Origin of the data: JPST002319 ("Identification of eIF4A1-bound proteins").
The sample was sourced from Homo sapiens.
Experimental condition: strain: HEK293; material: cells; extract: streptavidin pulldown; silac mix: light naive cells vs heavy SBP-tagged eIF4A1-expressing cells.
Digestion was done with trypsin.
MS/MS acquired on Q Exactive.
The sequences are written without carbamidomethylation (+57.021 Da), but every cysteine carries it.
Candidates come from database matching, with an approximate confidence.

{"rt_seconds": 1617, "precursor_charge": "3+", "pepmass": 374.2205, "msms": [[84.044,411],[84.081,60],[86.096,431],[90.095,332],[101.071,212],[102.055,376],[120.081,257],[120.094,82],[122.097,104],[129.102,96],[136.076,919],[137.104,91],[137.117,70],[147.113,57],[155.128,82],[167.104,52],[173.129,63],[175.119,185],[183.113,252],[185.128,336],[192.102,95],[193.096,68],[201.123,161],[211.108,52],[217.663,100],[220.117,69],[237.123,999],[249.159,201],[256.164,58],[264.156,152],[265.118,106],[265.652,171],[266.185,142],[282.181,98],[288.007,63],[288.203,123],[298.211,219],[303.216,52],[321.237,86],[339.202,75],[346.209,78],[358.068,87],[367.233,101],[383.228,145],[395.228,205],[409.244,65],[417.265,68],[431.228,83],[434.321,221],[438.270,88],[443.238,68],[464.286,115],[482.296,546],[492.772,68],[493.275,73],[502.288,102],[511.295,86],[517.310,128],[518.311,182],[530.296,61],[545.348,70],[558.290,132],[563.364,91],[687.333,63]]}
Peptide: VR(+10)EYELR(+10)K(+8) 99%
Modified residues: a heavy SILAC label on R2, a heavy SILAC label on R7 and a heavy SILAC label on K8
Share of listed intensity explained: 38%
From protein: Large ribosomal subunit protein uL5 (RPL11, P62913)
Organism: Homo sapiens
Residues whose order the peaks leave open: none
Interpreted peaks: immonium E-H2O 84.044, immonium L/I 86.096, immonium E 102.055, immonium Y 136.076, y1-H2O 137.117, y1 155.128, y3++ 217.663, b2-NH3 249.159, b2 266.185, y2 321.237, a3 367.233, b3 395.228, int. ELR(+10) 409.244, y3 434.321, y7-H2O++ 502.288, y7++ 511.295, a4 530.296, y4-H2O 545.348, b4 558.290, y4 563.364, b5 687.333